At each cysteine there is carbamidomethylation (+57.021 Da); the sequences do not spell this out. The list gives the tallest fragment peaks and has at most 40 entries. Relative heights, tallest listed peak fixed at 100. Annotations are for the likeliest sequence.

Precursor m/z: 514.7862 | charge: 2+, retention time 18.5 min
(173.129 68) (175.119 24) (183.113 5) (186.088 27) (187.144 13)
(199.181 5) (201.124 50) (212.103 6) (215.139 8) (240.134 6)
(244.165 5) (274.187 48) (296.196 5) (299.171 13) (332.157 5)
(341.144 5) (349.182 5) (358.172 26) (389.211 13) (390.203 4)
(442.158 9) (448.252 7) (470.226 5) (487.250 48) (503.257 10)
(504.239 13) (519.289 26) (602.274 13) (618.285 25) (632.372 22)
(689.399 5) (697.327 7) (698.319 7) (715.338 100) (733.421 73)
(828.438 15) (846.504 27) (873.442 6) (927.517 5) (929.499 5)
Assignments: 390.203 = y3+ +NEK, 487.250 = y4+ +P, 602.274 = y5+ +D, 828.438 = y7+ +LL, 929.499 = y8+ +T, 201.124 = b2+ +VT, 470.226 = y4-NH3+, 349.182 = y6-H2O++, 183.113 = b2-H2O+, 296.196 = b3-H2O+, 173.129 = a2+, 341.144 = int(PNE)
Peptide candidates: {"VTLLDPNEK": "99%"}
PTMs: none
Formula: C45H77N11O16
Share of listed intensity explained: 30%
Cleavages seen: 5 of 8

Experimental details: Sample from Mustela nigripes. Sample details: material: semen (pooled by diet group); method: C18 nanoLC 60 min, Orbitrap Exploris 480, data-dependent acquisition. The proteins underwent trypsin digestion.